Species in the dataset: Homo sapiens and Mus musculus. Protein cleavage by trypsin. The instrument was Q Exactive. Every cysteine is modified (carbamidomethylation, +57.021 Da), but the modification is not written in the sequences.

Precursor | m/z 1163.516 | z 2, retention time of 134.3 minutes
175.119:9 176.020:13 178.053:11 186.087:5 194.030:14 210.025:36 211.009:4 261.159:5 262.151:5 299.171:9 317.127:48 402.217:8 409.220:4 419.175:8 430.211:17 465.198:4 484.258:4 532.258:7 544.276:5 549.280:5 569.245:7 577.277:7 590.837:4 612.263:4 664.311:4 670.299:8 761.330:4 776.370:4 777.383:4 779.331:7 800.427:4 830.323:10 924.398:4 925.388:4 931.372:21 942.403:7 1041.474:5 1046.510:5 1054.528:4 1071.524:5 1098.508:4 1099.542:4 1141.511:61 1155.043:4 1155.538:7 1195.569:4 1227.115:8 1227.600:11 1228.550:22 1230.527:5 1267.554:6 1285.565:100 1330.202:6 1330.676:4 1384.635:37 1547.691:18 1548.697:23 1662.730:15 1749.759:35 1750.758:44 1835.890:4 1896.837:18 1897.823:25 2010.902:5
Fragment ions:
- y1, 175.119
- internal GQ, 186.087
- internal LF, 261.159
- y2, 262.151
- internal GQL, 299.171
- b3, 317.127
- a4, 402.217
- y3, 409.220
- b4, 430.211
- internal SDYV, 465.198
- y4, 569.245
- b5, 577.277
- b6, 664.311
- y5, 670.299
- b7-H2O, 761.330
- b7, 779.331
- y6, 830.323
- b8-H2O, 924.398
- b8-NH3, 925.388
- y7, 931.372
- b8, 942.403
- b9, 1041.474
- b10, 1098.508
- y9, 1141.511
- y10, 1228.550
- y11-H2O, 1267.554
- y11, 1285.565
- y12, 1384.635
- y13, 1547.691
- y13 isotope, 1548.697
- y14, 1662.730
- y15, 1749.759
- y15 isotope, 1750.758
- y16, 1896.837
Proposed peptide: MGQLFSDYVGSPITCTCFSR - 99%
Calculated mass: 2325.0228 Da
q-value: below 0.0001
Taxon: Homo sapiens
Observed mass: 2325.017 Da